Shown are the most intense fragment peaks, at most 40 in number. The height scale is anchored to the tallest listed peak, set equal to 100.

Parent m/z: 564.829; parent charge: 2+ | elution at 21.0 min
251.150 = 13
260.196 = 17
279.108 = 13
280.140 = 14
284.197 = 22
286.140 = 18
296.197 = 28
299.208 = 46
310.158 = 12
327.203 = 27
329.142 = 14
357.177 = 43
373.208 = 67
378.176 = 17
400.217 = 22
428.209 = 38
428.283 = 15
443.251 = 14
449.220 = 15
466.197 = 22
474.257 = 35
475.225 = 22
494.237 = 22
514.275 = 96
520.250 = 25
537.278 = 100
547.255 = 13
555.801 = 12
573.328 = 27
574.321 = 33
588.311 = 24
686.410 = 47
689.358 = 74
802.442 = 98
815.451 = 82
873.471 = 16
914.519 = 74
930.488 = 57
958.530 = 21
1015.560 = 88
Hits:
1. LTVEIVTPEK [very strong]
PTMs: none
Chemical formula: C51H89N11O17
Share of listed intensity explained: 32%
Backbone bonds with an ion: 7 of 9
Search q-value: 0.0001
Species: Myxococcus xanthus
Measured neutral mass: 1127.643 Da
Labelled peaks: 296.20 = b3-H2O, 373.21 = y3, 443.25 = b4, 474.26 = y4, 573.33 = y5, 686.41 = y6, 815.45 = y7, 914.52 = y8, 1015.56 = y9
Looks chimeric with: IGGVLTLNADR, 2+, precursor 564.82. Ions: 327.20 = b4, 475.23 = y4, 588.31 = y5, 689.36 = y6, 802.44 = y7, 958.53 = y9

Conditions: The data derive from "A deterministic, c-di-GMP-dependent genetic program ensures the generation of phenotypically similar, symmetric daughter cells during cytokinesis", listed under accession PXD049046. The sample was taken from Myxococcus xanthus. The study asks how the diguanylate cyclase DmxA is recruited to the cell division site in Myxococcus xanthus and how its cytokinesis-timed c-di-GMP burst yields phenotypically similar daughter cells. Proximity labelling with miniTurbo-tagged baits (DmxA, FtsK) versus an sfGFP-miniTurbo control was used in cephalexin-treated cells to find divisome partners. Experimental condition: material: cells; treatment: biotin 100 µM and cephalexin 35 µg/ml; time: 4 h; medium: 1% CTT liquid medium; extract: streptavidin enrichment of biotinylated proteins, on-bead tryptic digest. Enzyme: trypsin. Mass spectrometer: Orbitrap Exploris 480. Fragmentation method: HCD.